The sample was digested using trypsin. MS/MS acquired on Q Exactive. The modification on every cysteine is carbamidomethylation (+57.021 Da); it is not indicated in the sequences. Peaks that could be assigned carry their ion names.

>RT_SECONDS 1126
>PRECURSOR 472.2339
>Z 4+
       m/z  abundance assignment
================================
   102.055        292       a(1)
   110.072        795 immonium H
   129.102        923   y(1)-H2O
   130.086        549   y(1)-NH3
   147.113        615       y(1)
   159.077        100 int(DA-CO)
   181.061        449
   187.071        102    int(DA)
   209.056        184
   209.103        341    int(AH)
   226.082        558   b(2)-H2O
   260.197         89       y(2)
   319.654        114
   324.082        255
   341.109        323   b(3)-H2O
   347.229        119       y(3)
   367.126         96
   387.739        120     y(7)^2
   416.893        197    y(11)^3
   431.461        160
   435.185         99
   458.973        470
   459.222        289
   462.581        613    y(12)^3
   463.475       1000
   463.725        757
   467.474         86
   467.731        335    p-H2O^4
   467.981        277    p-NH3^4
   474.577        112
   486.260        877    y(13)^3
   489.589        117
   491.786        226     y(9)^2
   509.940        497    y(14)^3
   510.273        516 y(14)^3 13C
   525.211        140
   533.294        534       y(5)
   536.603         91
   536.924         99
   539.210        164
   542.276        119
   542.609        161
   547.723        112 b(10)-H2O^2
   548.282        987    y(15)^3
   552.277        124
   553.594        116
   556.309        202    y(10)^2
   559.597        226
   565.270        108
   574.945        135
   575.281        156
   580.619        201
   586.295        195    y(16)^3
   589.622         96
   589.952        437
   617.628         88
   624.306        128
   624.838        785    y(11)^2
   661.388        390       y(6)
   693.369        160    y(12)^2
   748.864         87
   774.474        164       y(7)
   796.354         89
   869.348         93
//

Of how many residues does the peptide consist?
Length: 17 residues.

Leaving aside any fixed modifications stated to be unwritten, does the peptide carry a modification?
No, none to report.

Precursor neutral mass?
Neutral mass = 4 × (m/z − 1.00728) = 1884.906 Da.

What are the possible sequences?
ENDAAHHEAHLKGESIK - 99%

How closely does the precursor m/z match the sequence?
The error is -0.7 ppm, given a calculated m/z of 472.2342.